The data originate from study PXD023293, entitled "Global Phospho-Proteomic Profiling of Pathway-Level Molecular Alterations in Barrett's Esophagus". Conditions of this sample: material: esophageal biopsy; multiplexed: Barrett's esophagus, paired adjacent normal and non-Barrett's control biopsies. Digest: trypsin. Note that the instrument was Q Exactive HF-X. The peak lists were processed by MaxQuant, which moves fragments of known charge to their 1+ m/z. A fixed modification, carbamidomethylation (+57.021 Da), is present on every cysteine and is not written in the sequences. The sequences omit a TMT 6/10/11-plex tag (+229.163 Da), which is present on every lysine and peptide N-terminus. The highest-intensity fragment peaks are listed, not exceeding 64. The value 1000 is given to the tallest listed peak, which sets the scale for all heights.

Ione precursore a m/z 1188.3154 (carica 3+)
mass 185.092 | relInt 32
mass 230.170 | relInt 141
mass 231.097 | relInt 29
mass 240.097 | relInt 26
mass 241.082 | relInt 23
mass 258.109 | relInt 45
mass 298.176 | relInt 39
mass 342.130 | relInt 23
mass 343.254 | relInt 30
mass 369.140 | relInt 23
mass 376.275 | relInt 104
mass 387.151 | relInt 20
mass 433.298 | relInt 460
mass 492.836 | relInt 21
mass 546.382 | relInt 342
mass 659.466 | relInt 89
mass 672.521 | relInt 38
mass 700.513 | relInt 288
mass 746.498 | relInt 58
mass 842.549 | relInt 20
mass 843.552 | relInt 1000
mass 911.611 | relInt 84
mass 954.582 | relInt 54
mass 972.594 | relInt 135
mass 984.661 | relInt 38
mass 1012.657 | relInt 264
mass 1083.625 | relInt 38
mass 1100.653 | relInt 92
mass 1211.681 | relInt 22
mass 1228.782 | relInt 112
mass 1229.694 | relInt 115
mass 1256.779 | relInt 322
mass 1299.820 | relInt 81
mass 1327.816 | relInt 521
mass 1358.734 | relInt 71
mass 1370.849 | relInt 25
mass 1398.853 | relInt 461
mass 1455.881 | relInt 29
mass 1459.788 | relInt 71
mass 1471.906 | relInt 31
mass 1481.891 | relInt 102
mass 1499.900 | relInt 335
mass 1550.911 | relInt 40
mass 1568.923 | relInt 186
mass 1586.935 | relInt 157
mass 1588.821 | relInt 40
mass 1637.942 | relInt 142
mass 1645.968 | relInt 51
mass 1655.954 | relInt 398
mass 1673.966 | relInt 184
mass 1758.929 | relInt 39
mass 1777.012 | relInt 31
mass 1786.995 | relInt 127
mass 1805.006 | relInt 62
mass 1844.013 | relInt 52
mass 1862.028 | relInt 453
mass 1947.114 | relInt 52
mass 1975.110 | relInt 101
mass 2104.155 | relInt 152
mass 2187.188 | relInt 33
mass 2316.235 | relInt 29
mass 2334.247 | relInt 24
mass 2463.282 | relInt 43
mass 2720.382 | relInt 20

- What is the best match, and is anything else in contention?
    LKPNTPFAATSSMGLETEEQEPSIIGK	0.99

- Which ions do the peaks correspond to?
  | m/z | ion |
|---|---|
| 185.092 | int(PS) |
| 230.170 | tag ion |
| 231.097 | int(ET) |
| 240.097 | int(EQ-H2O) |
| 258.109 | int(EQ) |
| 298.176 | int(PSI) |
| 343.254 | b(1) |
| 369.140 | int(EEQ-H2O) |
| 376.275 | y(1) |
| 387.151 | int(EEQ) |
| 433.298 | y(2) |
| 546.382 | y(3) |
| 659.466 | y(4) |
| 672.521 | a(2) |
| 700.513 | b(2) |
| 746.498 | y(5) |
| 843.552 | y(6) |
| 911.611 | b(4) |
| 954.582 | y(7)-H2O |
| 972.594 | y(7) |
| 984.661 | a(5) |
| 1012.657 | b(5) |
| 1083.625 | y(8)-NH3 |
| 1100.653 | y(8) |
| 1211.681 | y(9)-H2O |
| 1228.782 | a(7) |
| 1229.694 | y(9) |
| 1256.779 | b(7) |
| 1299.820 | a(8) |
| 1327.816 | b(8) |
| 1358.734 | y(10) |
| 1398.853 | b(9) |
| 1459.788 | y(11) |
| 1471.906 | a(10) |
| 1481.891 | b(10)-H2O |
| 1499.900 | b(10) |
| 1568.923 | b(11)-H2O |
| 1586.935 | b(11) |
| 1588.821 | y(12) |
| 1645.968 | a(12) |
| 1655.954 | b(12)-H2O |
| 1673.966 | b(12) |
| 1758.929 | y(14) |
| 1777.012 | a(13) |
| 1786.995 | b(13)-H2O |
| 1805.006 | b(13) |
| 1844.013 | b(14)-H2O |
| 1862.028 | b(14) |
| 1947.114 | a(15) |
| 1975.110 | b(15) |
| 2104.155 | b(16) |
| 2187.188 | b(17)-H2O |
| 2316.235 | b(18)-H2O |
| 2334.247 | b(18) |
| 2463.282 | b(19) |
| 2720.382 | b(21) |

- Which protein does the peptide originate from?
  Protein-glutamine gamma-glutamyltransferase E (TGM3, Q08188), residues 460 to 486.

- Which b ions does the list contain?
  b1, b2, b4, b5, b7, b8, b9, b10, b11, b12, b13, b14, b15, b16, b18, b19 and b21.